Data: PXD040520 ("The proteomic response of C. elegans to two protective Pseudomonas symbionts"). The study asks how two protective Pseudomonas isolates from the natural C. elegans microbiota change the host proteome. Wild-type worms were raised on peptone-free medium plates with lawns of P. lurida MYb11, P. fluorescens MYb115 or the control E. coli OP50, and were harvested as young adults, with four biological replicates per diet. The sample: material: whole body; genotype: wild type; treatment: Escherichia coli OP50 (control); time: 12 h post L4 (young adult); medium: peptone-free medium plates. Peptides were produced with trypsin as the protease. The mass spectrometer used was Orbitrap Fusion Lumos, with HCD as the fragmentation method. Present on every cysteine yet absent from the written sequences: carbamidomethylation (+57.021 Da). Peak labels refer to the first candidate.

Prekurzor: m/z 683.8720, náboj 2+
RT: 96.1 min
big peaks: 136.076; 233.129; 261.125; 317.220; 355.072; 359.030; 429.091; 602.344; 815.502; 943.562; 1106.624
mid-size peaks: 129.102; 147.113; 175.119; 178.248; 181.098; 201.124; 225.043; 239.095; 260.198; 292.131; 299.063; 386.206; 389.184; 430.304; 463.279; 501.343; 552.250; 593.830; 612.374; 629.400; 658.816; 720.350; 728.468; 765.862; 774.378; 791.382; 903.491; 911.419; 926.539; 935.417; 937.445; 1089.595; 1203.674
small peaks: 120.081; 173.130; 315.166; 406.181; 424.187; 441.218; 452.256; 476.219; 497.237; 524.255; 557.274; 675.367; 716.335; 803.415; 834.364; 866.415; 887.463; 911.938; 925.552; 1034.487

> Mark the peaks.
147.113: y1 +K | 260.198: y2 +L | 317.220: y3 +G | 430.304: y4 +I | 501.343: y5 +A | 629.400: y6 +Q | 728.468: y7 +V | 815.502: y8 +S | 943.562: y9 +Q | 1106.624: y10 +Y | 1203.674: y11 +P | 602.344: y11^2 | 261.125: b2 +YP | 424.187: b3 +Y | 552.250: b4 +Q | 866.415: b7 +SVQ | 937.445: b8 +A | 129.102: y1-H2O | 612.374: y6-NH3 | 925.552: y9-H2O | 926.539: y9-NH3 | 463.279: y9-H2O^2 | 1089.595: y10-NH3 | 593.830: y11-NH3^2 | 406.181: b3-H2O | 233.129: a2 | 524.255: a4 | 675.367: parent-NH3^2 | 292.131: YQ internal | 315.166: QSV internal | 386.206: SVQA internal | 389.184: PYQ internal | 476.219: PYQS internal | 136.076: imm(Y)

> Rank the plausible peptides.
1. YPYQSVQAIGLK (99%)

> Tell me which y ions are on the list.
y1, y2, y3, y4, y5, y6, y7, y8, y9, y10 and y11.

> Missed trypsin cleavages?
Missed sites: 0.

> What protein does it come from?
Galectin (lec-10, G5EBV4), residues 116 to 127.